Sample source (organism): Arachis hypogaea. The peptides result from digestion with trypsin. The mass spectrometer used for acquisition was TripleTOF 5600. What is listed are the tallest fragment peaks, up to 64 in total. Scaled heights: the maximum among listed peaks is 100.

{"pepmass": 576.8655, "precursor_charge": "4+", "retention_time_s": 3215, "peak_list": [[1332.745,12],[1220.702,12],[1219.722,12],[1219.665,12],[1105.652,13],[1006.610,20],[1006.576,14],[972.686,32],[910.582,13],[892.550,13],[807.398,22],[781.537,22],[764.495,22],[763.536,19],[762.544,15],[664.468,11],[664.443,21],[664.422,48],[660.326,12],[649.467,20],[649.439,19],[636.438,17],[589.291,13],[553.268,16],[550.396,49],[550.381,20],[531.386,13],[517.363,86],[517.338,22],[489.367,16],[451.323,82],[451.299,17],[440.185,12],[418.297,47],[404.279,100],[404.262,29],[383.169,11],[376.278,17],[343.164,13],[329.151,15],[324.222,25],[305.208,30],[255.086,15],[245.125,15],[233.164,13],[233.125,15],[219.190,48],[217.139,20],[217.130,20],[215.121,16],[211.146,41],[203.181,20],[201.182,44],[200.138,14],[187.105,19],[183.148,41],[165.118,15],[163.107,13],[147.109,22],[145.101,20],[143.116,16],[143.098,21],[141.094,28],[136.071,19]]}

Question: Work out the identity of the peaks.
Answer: [(343.164, "int. VQD"), (404.279, "b1"), (451.323, "y1"), (489.367, "a2"), (517.363, "b2"), (550.381, "y2"), (636.438, "a3"), (649.467, "y3"), (664.443, "b3"), (762.544, "y4"), (972.686, "y6"), (1006.576, "b6"), (1105.652, "b7"), (1219.722, "b8")]

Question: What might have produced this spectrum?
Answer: [iTRAQ8plex]-VIFVQDVNIPLIVVK[iTRAQ8plex]
Chance of being right: 99%

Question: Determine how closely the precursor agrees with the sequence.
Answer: The theoretical m/z is 576.8683, which gives an error of -4.9 ppm.

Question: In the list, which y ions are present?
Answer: y1, y2, y3, y4 and y6.